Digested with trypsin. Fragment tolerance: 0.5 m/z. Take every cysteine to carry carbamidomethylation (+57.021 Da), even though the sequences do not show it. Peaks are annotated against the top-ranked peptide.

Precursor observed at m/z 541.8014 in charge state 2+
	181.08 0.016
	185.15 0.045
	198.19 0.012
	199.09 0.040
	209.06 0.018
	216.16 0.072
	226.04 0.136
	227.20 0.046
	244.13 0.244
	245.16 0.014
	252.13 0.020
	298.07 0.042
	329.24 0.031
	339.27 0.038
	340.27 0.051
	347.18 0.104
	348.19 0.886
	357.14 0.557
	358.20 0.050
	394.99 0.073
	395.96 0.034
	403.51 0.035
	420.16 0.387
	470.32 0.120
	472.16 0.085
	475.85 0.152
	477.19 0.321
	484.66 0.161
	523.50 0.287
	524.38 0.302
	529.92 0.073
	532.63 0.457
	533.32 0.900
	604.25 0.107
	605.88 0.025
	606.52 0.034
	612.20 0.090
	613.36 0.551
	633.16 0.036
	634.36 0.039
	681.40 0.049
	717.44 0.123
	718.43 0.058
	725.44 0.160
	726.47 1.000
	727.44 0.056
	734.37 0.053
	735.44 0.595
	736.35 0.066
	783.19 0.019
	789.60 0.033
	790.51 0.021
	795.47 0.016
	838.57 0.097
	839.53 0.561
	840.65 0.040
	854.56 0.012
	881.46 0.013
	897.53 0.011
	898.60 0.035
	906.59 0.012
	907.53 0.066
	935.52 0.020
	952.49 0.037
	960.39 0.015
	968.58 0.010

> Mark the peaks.
726.47 y5, 348.19 y2, 735.44 b6, 839.53 y6, 357.14 b3, 613.36 y4, 532.63 parent-H2O++, 420.16 y6++, 477.19 y3, 244.13 b2, 484.66 y7++, 475.85 y7-H2O++, 226.04 b2-H2O, 717.44 b6-H2O, 470.32 b4, 216.16 a2, 736.35 b6 isotope, 727.44 y5 isotope, 340.27 b3-NH3, 358.20 b3 isotope, 185.15 y1, 840.65 y6 isotope, 339.27 b3-H2O, 898.60 b7, 606.52 b5, 329.24 a3

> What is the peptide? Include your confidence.
NEIIK[Label:13C(6)15N(2)]EYR[Label:13C(6)15N(4)]
ID confidence: 0.99